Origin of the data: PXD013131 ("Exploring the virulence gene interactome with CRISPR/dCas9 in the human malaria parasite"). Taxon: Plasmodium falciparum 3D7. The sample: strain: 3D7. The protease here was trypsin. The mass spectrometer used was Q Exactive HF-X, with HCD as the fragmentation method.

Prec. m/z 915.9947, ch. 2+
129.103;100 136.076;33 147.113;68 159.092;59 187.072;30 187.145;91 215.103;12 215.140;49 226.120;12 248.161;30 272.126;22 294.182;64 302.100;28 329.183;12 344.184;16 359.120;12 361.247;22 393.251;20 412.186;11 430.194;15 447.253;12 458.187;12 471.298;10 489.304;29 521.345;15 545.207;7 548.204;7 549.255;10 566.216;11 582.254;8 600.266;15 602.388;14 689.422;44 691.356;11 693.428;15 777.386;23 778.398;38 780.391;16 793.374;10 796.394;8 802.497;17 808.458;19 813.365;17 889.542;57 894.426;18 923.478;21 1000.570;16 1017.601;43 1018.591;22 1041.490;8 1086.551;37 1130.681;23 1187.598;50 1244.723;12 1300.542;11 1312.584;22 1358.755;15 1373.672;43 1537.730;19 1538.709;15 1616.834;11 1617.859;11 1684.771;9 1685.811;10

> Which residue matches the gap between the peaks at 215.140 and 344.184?
The gap equals 129.044 and corresponds to glutamate (E), which has a residue mass of 129.043.

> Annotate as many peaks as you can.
{"y(1)-H2O": 129.103, "y(1)": 147.113, "a(2)": 187.145, "b(2)": 215.140, "y(2)": 248.161, "int LQS": 329.183, "b(3)": 344.184, "y(3)": 361.247, "y(4)-H2O": 471.298, "y(4)": 489.304, "y(5)": 602.388, "y(6)": 689.422, "b(7)-H2O": 796.394, "y(7)": 802.497, "y(8)": 889.542, "y(9)-NH3": 1000.570, "y(9)": 1017.601, "y(10)": 1130.681, "y(11)": 1244.723, "y(12)": 1358.755}

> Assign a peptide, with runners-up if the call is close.
TIEENNLQSLSIQITK
Estimated probability: 99%
Runners-up: -